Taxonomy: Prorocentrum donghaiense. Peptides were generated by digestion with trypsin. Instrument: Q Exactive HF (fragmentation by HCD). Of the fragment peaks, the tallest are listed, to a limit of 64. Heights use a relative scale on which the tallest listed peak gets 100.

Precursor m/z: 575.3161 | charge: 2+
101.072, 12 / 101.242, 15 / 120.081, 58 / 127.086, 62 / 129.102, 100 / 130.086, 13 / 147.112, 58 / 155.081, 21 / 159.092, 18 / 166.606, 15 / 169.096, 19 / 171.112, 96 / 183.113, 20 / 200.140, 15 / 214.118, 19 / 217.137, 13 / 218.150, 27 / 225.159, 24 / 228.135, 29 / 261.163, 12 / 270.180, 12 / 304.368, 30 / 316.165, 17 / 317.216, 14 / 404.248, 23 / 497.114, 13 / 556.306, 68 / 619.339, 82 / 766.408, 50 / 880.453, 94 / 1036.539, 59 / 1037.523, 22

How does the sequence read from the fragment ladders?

The neutral mass calculated from the precursor m/z 575.3161 and charge 2+ is 1148.618 Da.

The y series goes from the C-terminus, and its starting value is water plus a proton (19.018):
y1 147.112: +128.094 = K
y2 218.150: +71.038 = A
y3 317.216: +99.066 = V
y4 404.248: +87.032 = S
y6 619.339: +215.091 = possibly N + T, or Q + S (order not shown)
y7 766.408: +147.069 = F
y8 880.453: +114.045 = N
y(n) 1036.539: +156.086 = possibly R, or G + V (order not shown)
Beyond the last y ion, up to the whole peptide (MH+): 113.09 = L/I

Stepping through the b ions from the N-terminus, beginning from a proton (1.007):
b2 171.112: +170.105 = possibly A + V, or G + L/I (order not shown)
b3 270.180: +99.068 = V

From b 171.112, y 1036.539 and the neutral mass: 57.02 = G

Reading, N- to C-terminus: LGVNF[215.091]SVAK (unresolved stretches are given as masses). Mass does not tell L from I, so L stands for either.

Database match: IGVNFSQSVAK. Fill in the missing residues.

Gap 215.091 -> SQ (215.091)
The peptide's calculated mass is 1148.619 Da.

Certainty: very high
Matched peaks:
* 101.07 = immonium Q
* 120.08 = immonium F
* 129.10 = y1-18
* 130.09 = y1-17
* 147.11 = y1
* 171.11 = b2
* 200.14 = y2-18
* 214.12 = int. VN
* 218.15 = y2
* 270.18 = b3
* 317.22 = y3
* 404.25 = y4
* 619.34 = y6
* 766.41 = y7
* 880.45 = y8
* 1036.54 = y10